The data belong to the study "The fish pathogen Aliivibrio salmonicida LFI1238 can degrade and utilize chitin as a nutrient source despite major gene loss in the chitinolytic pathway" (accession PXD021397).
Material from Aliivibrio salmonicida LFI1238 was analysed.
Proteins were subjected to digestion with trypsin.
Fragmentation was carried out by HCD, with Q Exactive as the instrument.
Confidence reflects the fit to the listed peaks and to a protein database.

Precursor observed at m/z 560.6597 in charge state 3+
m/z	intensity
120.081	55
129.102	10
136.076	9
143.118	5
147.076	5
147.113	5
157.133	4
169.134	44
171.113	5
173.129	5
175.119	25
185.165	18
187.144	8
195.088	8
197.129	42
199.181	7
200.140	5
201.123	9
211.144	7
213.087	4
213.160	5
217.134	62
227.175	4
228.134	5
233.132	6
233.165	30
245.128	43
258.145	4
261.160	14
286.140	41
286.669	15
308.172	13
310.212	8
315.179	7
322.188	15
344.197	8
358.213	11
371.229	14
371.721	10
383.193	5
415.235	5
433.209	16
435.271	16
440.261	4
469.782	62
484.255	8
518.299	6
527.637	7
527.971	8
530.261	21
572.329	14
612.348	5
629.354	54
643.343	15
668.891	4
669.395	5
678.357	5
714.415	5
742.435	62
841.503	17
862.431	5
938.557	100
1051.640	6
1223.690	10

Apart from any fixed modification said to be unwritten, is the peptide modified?
No, none to report.

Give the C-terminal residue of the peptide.
Arginine, R.

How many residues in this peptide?
It has 15 residues.

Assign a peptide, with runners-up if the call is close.
VPFLGDIPVLGHLFR
Reliability: 99%
Other candidates: -

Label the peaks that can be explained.
175.12 -> y1, 322.19 -> y2, 435.27 -> y3, 572.33 -> y4, 286.67 -> y4^2, 629.35 -> y5, 315.18 -> y5^2, 742.44 -> y6, 371.72 -> y6^2, 841.50 -> y7, 938.56 -> y8, 469.78 -> y8^2, 1051.64 -> y9, 1223.69 -> y11, 612.35 -> y11^2, 668.89 -> y12^2, 527.64 -> y14^3, 197.13 -> b2, 344.20 -> b3, 169.13 -> a2, 143.12 -> internal LG-CO, 171.11 -> internal LG, 185.17 -> internal VL-CO, 195.09 -> internal GH, 211.14 -> internal IP, 213.16 -> internal VL, 217.13 -> internal PF-CO, 233.17 -> internal FL-CO, 245.13 -> internal PF, 261.16 -> internal FL, 286.14 -> internal LGD, 308.17 -> internal LGH, 310.21 -> internal IPV, 358.21 -> internal PFL, 383.19 -> internal GDIP, 415.24 -> internal PFLG, 433.21 -> internal FLGD, 530.26 -> internal PFLGD, 643.34 -> internal PFLGDI, 120.08 -> imm. F, 527.97 -> y14^3+i, 669.40 -> y12^2+i